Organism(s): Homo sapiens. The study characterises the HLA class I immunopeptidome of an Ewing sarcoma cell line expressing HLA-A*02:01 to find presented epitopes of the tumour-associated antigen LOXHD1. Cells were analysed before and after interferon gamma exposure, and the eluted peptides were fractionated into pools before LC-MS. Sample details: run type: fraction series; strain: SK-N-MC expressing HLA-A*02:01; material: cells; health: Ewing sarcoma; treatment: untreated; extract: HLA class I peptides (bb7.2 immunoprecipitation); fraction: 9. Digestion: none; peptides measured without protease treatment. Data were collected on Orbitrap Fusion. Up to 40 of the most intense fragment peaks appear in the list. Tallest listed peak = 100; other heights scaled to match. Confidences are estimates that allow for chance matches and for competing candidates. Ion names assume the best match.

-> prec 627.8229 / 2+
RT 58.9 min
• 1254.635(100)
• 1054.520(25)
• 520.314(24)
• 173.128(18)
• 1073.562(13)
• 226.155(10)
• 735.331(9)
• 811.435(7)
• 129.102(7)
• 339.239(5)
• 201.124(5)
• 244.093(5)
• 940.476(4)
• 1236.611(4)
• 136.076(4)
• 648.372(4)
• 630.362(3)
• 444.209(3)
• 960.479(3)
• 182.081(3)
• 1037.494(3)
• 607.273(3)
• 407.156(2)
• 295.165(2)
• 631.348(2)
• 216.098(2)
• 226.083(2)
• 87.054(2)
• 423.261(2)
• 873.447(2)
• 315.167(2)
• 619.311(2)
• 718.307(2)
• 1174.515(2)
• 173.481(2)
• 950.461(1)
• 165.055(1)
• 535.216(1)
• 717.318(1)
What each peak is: 136.08 = immonium Y; 173.13 = a2; 182.08 = y1; 201.12 = b2; 216.10 = NE-CO internal; 226.08 = NE-H2O internal; 226.16 = PK internal; 244.09 = NE internal; 295.17 = y2; 315.17 = b3; 339.24 = PKL internal; 407.16 = NEY internal; 423.26 = y3; 444.21 = b4; 520.31 = y4; 535.22 = NEYQ internal; 607.27 = b5; 619.31 = prec-NH3(2+); 631.35 = y5-NH3; 648.37 = y5; 717.32 = b6-H2O; 718.31 = b6-NH3; 735.33 = b6; 811.44 = y6; 940.48 = y7; 960.48 = b8; 1037.49 = y8-NH3; 1054.52 = y8; 1073.56 = b9; 1254.64 = prec
Sequence: SLNEYQPKLY 99%
Molecular formula: C58H87N13O18
Calculated mass: 1253.6292 Da
Error: +1.6 ppm
Share of listed intensity explained: 92%
Precursor neutral mass: 1253.631 Da